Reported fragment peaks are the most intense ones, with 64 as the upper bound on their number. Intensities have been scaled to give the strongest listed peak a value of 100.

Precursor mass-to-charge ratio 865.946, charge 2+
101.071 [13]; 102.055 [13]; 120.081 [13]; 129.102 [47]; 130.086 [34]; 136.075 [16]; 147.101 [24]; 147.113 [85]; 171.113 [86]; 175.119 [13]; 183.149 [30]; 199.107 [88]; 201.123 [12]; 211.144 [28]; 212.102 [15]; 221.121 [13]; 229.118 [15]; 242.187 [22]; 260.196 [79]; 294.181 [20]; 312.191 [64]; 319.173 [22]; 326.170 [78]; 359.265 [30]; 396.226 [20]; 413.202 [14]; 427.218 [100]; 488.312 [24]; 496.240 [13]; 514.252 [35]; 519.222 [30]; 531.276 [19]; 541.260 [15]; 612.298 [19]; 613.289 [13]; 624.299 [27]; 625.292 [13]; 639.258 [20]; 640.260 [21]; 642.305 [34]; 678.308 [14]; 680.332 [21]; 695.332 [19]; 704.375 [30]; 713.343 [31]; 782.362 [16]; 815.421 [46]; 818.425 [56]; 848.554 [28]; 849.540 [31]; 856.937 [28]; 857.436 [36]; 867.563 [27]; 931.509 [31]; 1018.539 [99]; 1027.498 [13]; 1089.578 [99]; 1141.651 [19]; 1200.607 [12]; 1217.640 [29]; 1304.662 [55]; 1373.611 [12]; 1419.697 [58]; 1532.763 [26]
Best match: TPLDSQASLNSEEVIK (very high, 99%)
Elemental formula: C73H123N19O29
Calculated monoisotopic mass: 1729.8734 Da
Matched intensity: 81%
Cleavages seen: 14 of 15
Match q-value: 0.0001
Peak labels: 147.11 is y1, 260.20 is y2, 359.27 is y3, 488.31 is y4, 704.38 is y6, 818.43 is y7, 931.51 is y8, 1018.54 is y9, 1089.58 is y10, 1217.64 is y11, 1304.66 is y12, 1419.70 is y13, 1532.76 is y14, 815.42 is y15++, 199.11 is b2, 312.19 is b3, 427.22 is b4, 514.25 is b5, 642.31 is b6, 713.34 is b7, 1027.50 is b10, 129.10 is y1-H2O, 130.09 is y1-NH3, 242.19 is y2-H2O, 1200.61 is y11-NH3, 294.18 is b3-H2O, 496.24 is b5-H2O, 624.30 is b6-H2O, 695.33 is b7-H2O, 782.36 is b8-H2O, 171.11 is a2, 856.94 is parent-H2O++, 857.44 is parent-NH3++, 183.15 is internal PL-CO, 201.12 is internal SL, 211.14 is internal PL, 229.12 is internal LD, 326.17 is internal PLD, 413.20 is internal PLDS, 541.26 is internal PLDSQ, 612.30 is internal PLDSQA, 101.07 is Q immonium, 102.06 is E immonium

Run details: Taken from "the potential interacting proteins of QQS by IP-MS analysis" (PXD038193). The sample analysed here came from Arabidopsis thaliana. Recorded for this sample: material: anthers; time: flower stage 12-15; genotype: QQS overexpression (35S:QQS-GFP); extract: anti-GFP immunoprecipitation. The enzyme used for digestion was trypsin. The fragmentation method was HCD, and the measurements were made on LTQ.